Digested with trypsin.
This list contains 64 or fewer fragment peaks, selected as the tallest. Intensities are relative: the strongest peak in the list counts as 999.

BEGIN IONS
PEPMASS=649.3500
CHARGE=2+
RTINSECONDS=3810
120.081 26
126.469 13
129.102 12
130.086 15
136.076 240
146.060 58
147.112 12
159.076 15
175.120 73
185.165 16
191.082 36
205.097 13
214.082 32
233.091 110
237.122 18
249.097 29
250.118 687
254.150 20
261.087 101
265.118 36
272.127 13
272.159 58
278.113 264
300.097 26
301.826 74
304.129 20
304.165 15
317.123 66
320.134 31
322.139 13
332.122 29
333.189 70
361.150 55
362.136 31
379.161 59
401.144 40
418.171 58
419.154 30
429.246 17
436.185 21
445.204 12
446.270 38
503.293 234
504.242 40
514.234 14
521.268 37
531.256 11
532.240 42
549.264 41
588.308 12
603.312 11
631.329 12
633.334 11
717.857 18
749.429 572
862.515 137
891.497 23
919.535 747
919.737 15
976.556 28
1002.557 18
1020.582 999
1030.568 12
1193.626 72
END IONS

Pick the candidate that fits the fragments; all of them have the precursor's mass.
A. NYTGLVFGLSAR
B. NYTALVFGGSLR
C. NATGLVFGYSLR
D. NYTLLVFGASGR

The peptide is NYTGLVFGLSAR (A). b and y ions matched to peaks: 12 for A, 5 for B, 1 for C and 5 for D.

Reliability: confident
Fragment annotation:
* 120.081 = immonium F
* 136.076 = immonium Y
* 159.076 = int(TG)
* 175.120 = y1
* 205.097 = int(FG)
* 237.122 = int(YT-CO)
* 250.118 = a2
* 254.150 = int(TGL-H2O)
* 261.087 = b2-NH3
* 265.118 = int(YT)
* 272.159 = int(TGL)
* 278.113 = b2
* 304.129 = int(YTG-H2O)
* 304.165 = int(VFG)
* 322.139 = int(YTG)
* 333.189 = y3
* 361.150 = b3-H2O
* 362.136 = b3-NH3
* 379.161 = b3
* 418.171 = b4-H2O
* 419.154 = b4-NH3
* 429.246 = y4-NH3
* 436.185 = b4
* 446.270 = y4
* 503.293 = y5
* 521.268 = a5
* 531.256 = b5-H2O
* 532.240 = b5-NH3
* 549.264 = b5
* 633.334 = y6-NH3
* 749.429 = y7
* 862.515 = y8
* 919.535 = y9
* 1020.582 = y10